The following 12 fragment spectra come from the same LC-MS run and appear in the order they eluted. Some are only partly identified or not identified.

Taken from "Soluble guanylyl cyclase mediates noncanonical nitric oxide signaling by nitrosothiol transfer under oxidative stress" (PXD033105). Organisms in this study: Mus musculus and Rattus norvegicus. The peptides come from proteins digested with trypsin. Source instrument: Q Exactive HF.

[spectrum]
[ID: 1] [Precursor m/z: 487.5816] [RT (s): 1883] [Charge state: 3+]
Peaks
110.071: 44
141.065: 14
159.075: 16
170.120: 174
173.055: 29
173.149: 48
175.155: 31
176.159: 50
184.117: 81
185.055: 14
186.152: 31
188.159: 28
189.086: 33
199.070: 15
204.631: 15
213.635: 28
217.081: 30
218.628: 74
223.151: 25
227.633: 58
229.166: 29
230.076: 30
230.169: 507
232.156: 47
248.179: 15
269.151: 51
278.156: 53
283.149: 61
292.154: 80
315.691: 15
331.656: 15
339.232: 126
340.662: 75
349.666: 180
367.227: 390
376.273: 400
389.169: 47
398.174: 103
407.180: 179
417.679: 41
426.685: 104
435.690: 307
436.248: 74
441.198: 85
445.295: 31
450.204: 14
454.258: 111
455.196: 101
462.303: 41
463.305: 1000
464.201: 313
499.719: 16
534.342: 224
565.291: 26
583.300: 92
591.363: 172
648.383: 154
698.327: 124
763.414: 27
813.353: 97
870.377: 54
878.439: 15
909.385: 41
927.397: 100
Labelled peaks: 376.273 (y1 +K[TMT6plex]) | 463.305 (y2 +S) | 232.156 (y2(2+)) | 534.342 (y3 +A) | 591.363 (y4 +G) | 648.383 (y5 +G) | 763.414 (y6 +D) | 878.439 (y7 +D) | 367.227 (b1 +[TMT6plex]-H) | 184.117 (b1(2+)) | 454.258 (b2 +S) | 227.633 (b2(2+)) | 583.300 (b3 +E) | 292.154 (b3(2+)) | 698.327 (b4 +D) | 349.666 (b4(2+)) | 813.353 (b5 +D) | 407.180 (b5(2+)) | 870.377 (b6 +G) | 435.690 (b6(2+)) | 927.397 (b7 +G) | 464.201 (b7(2+)) | 499.719 (b8(2+) +A) | 445.295 (y2-18) | 223.151 (y2-18(2+)) | 315.691 (y5-18(2+)) | 436.248 (b2-18) | 218.628 (b2-18(2+)) | 565.291 (b3-18) | 283.149 (b3-18(2+)) | 340.662 (b4-18(2+)) | 398.174 (b5-18(2+)) | 426.685 (b6-18(2+)) | 909.385 (b7-18) | 455.196 (b7-18(2+)) | 339.232 (a1) | 141.065 (internal-AS-18) | 159.075 (internal-AS) | 173.055 (internal-DG) | 189.086 (internal-SE-28) | 199.070 (internal-SE-18) | 217.081 (internal-SE) | 230.076 (internal-DGG) | 110.071 (imm. H) | 230.169 (cleaved tag)
Candidates:
1. [TMT6plex]-HSEDDGGASK[TMT6plex] | secure, 99%
Explained intensity: 88% | Backbone bonds with an ion: 9 of 9 | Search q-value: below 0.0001

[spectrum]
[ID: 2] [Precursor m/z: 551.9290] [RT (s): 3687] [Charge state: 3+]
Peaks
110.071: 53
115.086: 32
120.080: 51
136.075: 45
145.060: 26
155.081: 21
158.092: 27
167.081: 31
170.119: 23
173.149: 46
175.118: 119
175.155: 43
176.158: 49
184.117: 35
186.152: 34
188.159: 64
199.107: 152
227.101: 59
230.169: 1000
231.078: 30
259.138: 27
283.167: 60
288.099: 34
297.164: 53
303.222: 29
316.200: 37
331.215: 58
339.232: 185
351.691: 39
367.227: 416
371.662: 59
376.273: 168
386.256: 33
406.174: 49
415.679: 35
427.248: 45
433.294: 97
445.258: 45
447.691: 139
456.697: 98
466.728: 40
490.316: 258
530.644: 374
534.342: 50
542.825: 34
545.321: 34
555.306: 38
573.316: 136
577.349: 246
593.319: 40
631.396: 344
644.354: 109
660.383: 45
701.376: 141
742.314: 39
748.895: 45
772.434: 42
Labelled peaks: 376.273 (y1 +K[TMT6plex]) | 433.294 (y2 +G) | 490.316 (y3 +G) | 577.349 (y4 +S) | 367.227 (b1 +[TMT6plex]-H) | 184.117 (b1(2+)) | 593.319 (b3 +PE) | 297.164 (b3(2+)) | 742.314 (b4 +C[Methylthio]) | 371.662 (b4(2+)) | 660.383 (y5-64) | 406.174 (b5-18(2+)) | 456.697 (b6-18(2+)) | 339.232 (a1) | 110.071 (imm. H) | 230.169 (cleaved tag)
Candidates:
1. [TMT6plex]-HPEC[Methylthio]STM[Oxidation]SGGK[TMT6plex] | secure, 99%
Explained intensity: 50% | Backbone bonds with an ion: 7 of 10 | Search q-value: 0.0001
Likely interfering peptide: [TMT6plex]-GASQAGM[Oxidation]TAPGTK[TMT6plex], charge 3, m/z 550.96; its peaks: 445.258 (b3) | 534.342 (y3) | 573.316 (b4) | 631.396 (y4) | 644.354 (b5) | 701.376 (b6)

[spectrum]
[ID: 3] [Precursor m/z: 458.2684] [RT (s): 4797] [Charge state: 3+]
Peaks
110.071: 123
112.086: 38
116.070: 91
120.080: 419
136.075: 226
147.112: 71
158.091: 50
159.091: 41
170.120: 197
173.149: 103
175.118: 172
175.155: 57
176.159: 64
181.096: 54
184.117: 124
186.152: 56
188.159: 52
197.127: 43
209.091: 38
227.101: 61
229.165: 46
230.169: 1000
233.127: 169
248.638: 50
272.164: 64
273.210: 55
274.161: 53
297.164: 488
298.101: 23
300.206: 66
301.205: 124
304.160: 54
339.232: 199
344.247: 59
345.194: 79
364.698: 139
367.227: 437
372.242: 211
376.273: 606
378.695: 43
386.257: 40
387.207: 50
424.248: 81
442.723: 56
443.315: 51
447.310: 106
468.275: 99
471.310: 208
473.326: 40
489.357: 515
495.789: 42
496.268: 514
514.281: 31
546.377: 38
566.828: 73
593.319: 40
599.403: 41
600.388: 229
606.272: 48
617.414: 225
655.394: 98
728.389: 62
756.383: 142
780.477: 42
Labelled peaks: 376.273 (y1 +K[TMT6plex]) | 489.357 (y2 +L) | 617.414 (y3 +Q) | 496.268 (b2 +[TMT6plex]-EH) | 248.638 (b2(2+)) | 756.383 (b4 +M[Oxidation]I) | 378.695 (b4(2+)) | 442.723 (b5(2+) +Q) | 599.403 (y3-18) | 600.388 (y3-17) | 468.275 (a2) | 728.389 (a4) | 110.071 (imm. H) | 230.169 (cleaved tag)
Candidates:
1. [TMT6plex]-EHM[Oxidation]IQLK[TMT6plex] | uncertain, 50%
2. [TMT6plex]-HEM[Oxidation]IQLK[TMT6plex] | outside chance, 35%
These differ by one swap of neighbours.

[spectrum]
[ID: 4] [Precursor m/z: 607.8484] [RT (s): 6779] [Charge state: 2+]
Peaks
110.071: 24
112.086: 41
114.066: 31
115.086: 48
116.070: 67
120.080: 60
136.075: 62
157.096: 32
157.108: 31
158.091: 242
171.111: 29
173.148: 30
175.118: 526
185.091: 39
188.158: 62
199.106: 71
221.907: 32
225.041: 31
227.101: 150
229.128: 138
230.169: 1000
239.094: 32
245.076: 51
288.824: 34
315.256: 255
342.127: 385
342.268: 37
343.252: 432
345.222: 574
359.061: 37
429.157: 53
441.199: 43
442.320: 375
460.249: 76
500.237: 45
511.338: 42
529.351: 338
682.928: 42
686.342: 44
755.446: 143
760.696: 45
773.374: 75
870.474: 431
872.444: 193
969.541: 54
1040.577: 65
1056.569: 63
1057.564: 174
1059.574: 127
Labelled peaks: 175.118 (y1 +R) | 345.222 (y3 +VA) | 460.249 (y4 +D) | 686.342 (y6 +PE) | 773.374 (y7 +S) | 872.444 (y8 +V) | 343.252 (b1 +[TMT6plex]-L) | 442.320 (b2 +V) | 529.351 (b3 +S) | 755.446 (b5 +PE) | 870.474 (b6 +D) | 969.541 (b7 +V) | 1040.577 (b8 +A) | 157.108 (y1-18) | 158.091 (y1-17) | 229.128 (y2-17) | 511.338 (b3-18) | 315.256 (a1) | 157.096 (internal-SP-28) | 171.111 (internal-VA) | 185.091 (internal-SP) | 199.106 (internal-PE-28) | 227.101 (internal-PE) | 245.076 (internal-ED) | 342.127 (internal-PED) | 429.157 (internal-SPED) | 112.086 (imm. R-17) | 230.169 (cleaved tag)
Candidates:
1. [TMT6plex]-LVSPEDVAR | secure, 99%
Explained intensity: 84% | Backbone bonds with an ion: 7 of 8 | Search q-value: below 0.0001

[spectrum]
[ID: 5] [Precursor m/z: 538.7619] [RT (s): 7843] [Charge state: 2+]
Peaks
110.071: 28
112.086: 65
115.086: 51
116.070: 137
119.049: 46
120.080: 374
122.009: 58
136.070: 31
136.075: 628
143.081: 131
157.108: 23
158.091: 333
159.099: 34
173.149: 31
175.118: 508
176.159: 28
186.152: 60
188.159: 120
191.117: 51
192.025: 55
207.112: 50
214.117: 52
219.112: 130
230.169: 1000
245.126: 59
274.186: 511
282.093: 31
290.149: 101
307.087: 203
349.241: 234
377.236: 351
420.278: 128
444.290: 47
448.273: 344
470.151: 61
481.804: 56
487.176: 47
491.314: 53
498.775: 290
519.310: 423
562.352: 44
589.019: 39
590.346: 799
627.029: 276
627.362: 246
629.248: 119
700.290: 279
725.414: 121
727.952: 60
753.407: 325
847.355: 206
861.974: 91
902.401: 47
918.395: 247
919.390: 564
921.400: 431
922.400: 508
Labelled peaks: 175.118 (y1 +R) | 487.176 (y3 +YC[Methylthio]) | 629.248 (y5 +AA) | 700.290 (y6 +A) | 377.236 (b1 +[TMT6plex]-F) | 448.273 (b2 +A) | 519.310 (b3 +A) | 590.346 (b4 +A) | 753.407 (b5 +Y) | 902.401 (b6 +C[Methylthio]) | 157.108 (y1-18) | 158.091 (y1-17) | 307.087 (y2-17) | 470.151 (y3-17) | 349.241 (a1) | 420.278 (a2) | 491.314 (a3) | 562.352 (a4) | 725.414 (a5) | 115.086 (internal-AA-28) | 143.081 (internal-AA) | 214.117 (internal-AAA) | 112.086 (imm. R-17) | 120.080 (imm. F) | 136.075 (imm. Y) | 230.169 (cleaved tag)
Candidates:
1. [TMT6plex]-FAAAYC[Methylthio]R | secure, 99%
Explained intensity: 59% | Backbone bonds with an ion: 6 of 6 | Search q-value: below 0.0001

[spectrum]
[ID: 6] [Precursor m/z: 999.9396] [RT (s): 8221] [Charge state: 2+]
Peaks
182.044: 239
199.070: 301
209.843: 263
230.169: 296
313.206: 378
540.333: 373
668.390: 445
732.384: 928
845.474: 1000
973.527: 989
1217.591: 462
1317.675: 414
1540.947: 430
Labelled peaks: 732.384 (b4) | 845.474 (b5 +L) | 973.527 (b6 +Q) | 1217.591 (b8 +ED) | 540.333 (b3-64) | 668.390 (b4-64) | 230.169 (cleaved tag)
Candidates:
1. [TMT6plex]-M[Oxidation]VQQLQEDVDM[Oxidation]EDAS | probable, 90%
Explained intensity: 69% | Backbone bonds with an ion: 4 of 14 | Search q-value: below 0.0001

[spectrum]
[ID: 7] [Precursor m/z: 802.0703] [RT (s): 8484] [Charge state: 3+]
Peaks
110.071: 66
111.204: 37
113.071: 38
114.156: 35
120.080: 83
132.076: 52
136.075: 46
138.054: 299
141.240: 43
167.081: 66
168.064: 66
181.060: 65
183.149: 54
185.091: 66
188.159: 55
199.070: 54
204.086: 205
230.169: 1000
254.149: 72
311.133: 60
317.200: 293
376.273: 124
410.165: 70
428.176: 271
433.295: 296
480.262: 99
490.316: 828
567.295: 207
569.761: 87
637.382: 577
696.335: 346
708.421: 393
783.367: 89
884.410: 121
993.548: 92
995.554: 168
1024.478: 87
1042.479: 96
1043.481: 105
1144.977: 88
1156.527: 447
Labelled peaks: 376.273 (y1 +K[TMT6plex]) | 433.295 (y2 +G) | 490.316 (y3 +G) | 637.382 (y4 +F) | 708.421 (y5 +A) | 993.548 (y8 +GDL) | 317.200 (b1 +[TMT6plex]-S) | 480.262 (b2 +Y) | 567.295 (b3 +S) | 696.335 (b4 +E) | 783.367 (b5 +S) | 884.410 (b6 +T) | 1042.479 (b8 +GT) | 1156.527 (b9 +N) | 1024.478 (b8-18) | 167.081 (internal-PS-18) | 185.091 (internal-PS) | 428.176 (internal-PSAGD) | 120.080 (imm. F) | 136.075 (imm. Y) | 230.169 (cleaved tag) | 1043.481 (b8 M+1)
Candidates:
1. [TMT6plex]-SYSESTGTNPSAGDLAFGGK[TMT6plex] | secure, 99%
Explained intensity: 78% | Backbone bonds with an ion: 14 of 19 | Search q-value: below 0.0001

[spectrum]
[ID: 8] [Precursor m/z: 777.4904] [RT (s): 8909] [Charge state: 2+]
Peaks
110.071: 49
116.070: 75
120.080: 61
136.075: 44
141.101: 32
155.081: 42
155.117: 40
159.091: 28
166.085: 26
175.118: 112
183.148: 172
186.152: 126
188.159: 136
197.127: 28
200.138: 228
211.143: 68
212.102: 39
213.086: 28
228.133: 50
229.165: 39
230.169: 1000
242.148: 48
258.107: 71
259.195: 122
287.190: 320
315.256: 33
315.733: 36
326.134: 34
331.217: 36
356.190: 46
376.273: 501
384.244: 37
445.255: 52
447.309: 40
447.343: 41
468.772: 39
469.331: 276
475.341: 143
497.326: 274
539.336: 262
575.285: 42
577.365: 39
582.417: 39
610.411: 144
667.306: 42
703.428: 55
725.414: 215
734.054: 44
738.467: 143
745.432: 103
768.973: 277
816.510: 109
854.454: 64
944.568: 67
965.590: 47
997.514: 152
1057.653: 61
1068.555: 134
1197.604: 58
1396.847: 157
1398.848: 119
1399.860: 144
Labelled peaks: 376.273 (y1 +K[TMT6plex]) | 475.341 (y2 +V) | 703.428 (y4 +NN) | 816.510 (y5 +L) | 944.568 (y6 +Q) | 1057.653 (y7 +L) | 287.190 (b1 +[TMT6plex]-G) | 384.244 (b2 +P) | 497.326 (b3 +I) | 610.411 (b4 +L) | 738.467 (b5 +Q) | 965.590 (b7 +LN) | 577.365 (y8-17(2+)) | 259.195 (a1) | 469.331 (a3) | 582.417 (a4) | 768.973 (prec-17(2+)) | 356.190 (internal-QLN) | 230.169 (cleaved tag)
Candidates:
1. [TMT6plex]-GPILQLNNVK[TMT6plex] | secure, 99%
Explained intensity: 52% | Backbone bonds with an ion: 9 of 9 | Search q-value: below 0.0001

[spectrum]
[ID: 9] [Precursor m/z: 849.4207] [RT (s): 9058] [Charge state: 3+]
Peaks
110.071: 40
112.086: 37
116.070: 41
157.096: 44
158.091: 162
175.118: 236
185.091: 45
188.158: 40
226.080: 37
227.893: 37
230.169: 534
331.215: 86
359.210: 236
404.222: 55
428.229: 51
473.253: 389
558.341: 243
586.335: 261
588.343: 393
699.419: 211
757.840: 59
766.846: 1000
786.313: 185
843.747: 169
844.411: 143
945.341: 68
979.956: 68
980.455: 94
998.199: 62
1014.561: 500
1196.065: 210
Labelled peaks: 175.118 (y1 +R) | 404.222 (y3 +QT) | 588.343 (y5 +AI) | 766.846 (y13(2+)) | 359.210 (b1 +[TMT6plex]-E) | 473.253 (b2 +N) | 586.335 (b3 +L) | 699.419 (b4 +L) | 1014.561 (b7 +LSD) | 979.956 (b15(2+)) | 158.091 (y1-17) | 757.840 (y13-18(2+)) | 331.215 (a1) | 558.341 (a3) | 843.747 (prec-17(3+)) | 157.096 (internal-SP-28) | 185.091 (internal-SP) | 112.086 (imm. R-17) | 230.169 (cleaved tag) | 980.455 (b15(2+) M+1)
Candidates:
1. [TMT6plex]-ENLLLSDSPPC[Methylthio]RENDAIQTR | probable, 90%
Explained intensity: 84% | Backbone bonds with an ion: 8 of 19 | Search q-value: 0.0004

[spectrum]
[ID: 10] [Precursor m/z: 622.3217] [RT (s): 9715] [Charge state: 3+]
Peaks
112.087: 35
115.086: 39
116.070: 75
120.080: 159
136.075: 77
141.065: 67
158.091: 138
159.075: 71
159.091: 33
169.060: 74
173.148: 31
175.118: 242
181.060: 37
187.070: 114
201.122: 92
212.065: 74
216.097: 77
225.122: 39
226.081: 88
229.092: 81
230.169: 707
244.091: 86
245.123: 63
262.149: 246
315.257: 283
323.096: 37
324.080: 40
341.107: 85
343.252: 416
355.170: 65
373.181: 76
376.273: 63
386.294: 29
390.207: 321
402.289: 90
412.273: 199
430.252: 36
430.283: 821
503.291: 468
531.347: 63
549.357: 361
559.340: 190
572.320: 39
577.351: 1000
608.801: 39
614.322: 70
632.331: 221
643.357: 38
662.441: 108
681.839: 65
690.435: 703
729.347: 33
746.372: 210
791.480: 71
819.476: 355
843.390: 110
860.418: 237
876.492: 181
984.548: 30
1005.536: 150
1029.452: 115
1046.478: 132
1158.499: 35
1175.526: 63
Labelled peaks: 175.118 (y1 +R) | 262.149 (y2 +S) | 390.207 (y3 +Q) | 503.291 (y4 +L) | 632.331 (y5 +E) | 746.372 (y6 +N) | 860.418 (y7 +N) | 1046.478 (y9 +GE) | 1175.526 (y10 +E) | 343.252 (b1 +[TMT6plex]-I) | 430.283 (b2 +S) | 577.351 (b3 +F) | 690.435 (b4 +L) | 819.476 (b5 +E) | 876.492 (b6 +G) | 1005.536 (b7 +E) | 158.091 (y1-17) | 245.123 (y2-17) | 373.181 (y3-17) | 614.322 (y5-18) | 729.347 (y6-17) | 843.390 (y7-17) | 1029.452 (y9-17) | 1158.499 (y10-17) | 412.273 (b2-18) | 559.340 (b3-18) | 315.257 (a1) | 402.289 (a2) | 549.357 (a3) | 662.441 (a4) | 791.480 (a5) | 159.075 (internal-EG-28) | 169.060 (internal-EG-18) | 187.070 (internal-EG) | 216.097 (internal-QS) | 226.081 (internal-EN-18) | 229.092 (internal-NN) | 244.091 (internal-EN) | 112.087 (imm. R-17) | 120.080 (imm. F) | 230.169 (cleaved tag)
Candidates:
1. [TMT6plex]-ISFLEGENNELQSR | secure, 99%
Explained intensity: 89% | Backbone bonds with an ion: 13 of 13 | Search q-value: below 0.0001

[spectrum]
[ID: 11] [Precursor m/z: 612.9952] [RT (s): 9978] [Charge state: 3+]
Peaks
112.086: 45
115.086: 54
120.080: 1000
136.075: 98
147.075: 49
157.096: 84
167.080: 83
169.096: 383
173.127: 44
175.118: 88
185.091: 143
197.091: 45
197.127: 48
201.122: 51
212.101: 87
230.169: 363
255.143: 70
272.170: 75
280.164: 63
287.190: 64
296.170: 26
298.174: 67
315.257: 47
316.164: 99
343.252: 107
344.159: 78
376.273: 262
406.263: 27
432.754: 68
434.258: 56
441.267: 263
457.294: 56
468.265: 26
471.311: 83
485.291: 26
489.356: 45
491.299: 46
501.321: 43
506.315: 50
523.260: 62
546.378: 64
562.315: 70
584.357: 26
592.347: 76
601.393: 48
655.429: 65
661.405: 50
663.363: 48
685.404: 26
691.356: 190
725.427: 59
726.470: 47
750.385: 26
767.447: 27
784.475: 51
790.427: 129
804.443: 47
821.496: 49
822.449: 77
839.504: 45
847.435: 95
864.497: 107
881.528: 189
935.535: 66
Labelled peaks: 175.118 (y1 +R) | 523.260 (y4 +FNS) | 750.385 (y6 +NI) | 847.435 (y7 +P) | 287.190 (b1 +[TMT6plex]-G) | 434.258 (b2 +F) | 562.315 (b3 +Q) | 691.356 (b4 +E) | 790.427 (b5 +V) | 406.263 (a2) | 663.363 (a4) | 280.164 (internal-VTP-18) | 298.174 (internal-VTP) | 112.086 (imm. R-17) | 120.080 (imm. F) | 230.169 (cleaved tag)
Candidates:
1. [TMT6plex]-GFQEVVTPNIFNSR | secure, 99%
Explained intensity: 39% | Backbone bonds with an ion: 9 of 13 | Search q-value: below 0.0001
Likely interfering peptide: [TMT6plex]-LYQSTLLQDGLK[TMT6plex], charge 3, m/z 613.03; its peaks: 376.273 (y1) | 489.356 (y2) | 506.315 (b2) | 546.378 (y3) | 661.405 (y4) | 822.449 (b5) | 935.535 (b6)

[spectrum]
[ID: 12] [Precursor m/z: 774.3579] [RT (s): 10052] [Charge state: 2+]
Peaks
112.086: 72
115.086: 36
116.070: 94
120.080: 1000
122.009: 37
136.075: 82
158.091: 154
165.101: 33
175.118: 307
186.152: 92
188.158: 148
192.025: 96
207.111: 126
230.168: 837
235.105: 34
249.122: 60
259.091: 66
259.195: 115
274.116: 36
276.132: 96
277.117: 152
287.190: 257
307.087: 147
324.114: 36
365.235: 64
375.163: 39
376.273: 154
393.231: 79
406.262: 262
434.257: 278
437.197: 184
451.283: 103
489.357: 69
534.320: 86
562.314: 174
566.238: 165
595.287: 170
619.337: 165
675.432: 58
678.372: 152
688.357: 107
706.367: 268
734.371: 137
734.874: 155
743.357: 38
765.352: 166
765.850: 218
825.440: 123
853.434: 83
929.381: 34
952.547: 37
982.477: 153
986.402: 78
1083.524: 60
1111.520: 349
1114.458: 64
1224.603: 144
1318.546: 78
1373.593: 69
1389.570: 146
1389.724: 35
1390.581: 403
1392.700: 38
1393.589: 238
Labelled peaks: 175.118 (y1 +R) | 324.114 (y2 +C[Methylthio]) | 437.197 (y3 +L) | 566.238 (y4 +E) | 929.381 (y7 +SFE) | 986.402 (y8 +G) | 1114.458 (y9 +Q) | 287.190 (b1 +[TMT6plex]-G) | 434.257 (b2 +F) | 562.314 (b3 +Q) | 619.337 (b4 +G) | 706.367 (b5 +S) | 853.434 (b6 +F) | 982.477 (b7 +E) | 1111.520 (b8 +E) | 1224.603 (b9 +L) | 1373.593 (b10 +C[Methylthio]) | 158.091 (y1-17) | 307.087 (y2-17) | 688.357 (b5-18) | 259.195 (a1) | 406.262 (a2) | 534.320 (a3) | 678.372 (a5) | 825.440 (a6) | 1083.524 (a8) | 765.352 (prec-18(2+)) | 765.850 (prec-17(2+)) | 207.111 (internal-SF-28) | 235.105 (internal-SF) | 249.122 (internal-FE-28) | 259.091 (internal-EE) | 276.132 (internal-FQ) | 277.117 (internal-FE) | 112.086 (imm. R-17) | 120.080 (imm. F) | 230.168 (cleaved tag)
Candidates:
1. [TMT6plex]-GFQGSFEELC[Methylthio]R | secure, 99%
Explained intensity: 72% | Backbone bonds with an ion: 10 of 10 | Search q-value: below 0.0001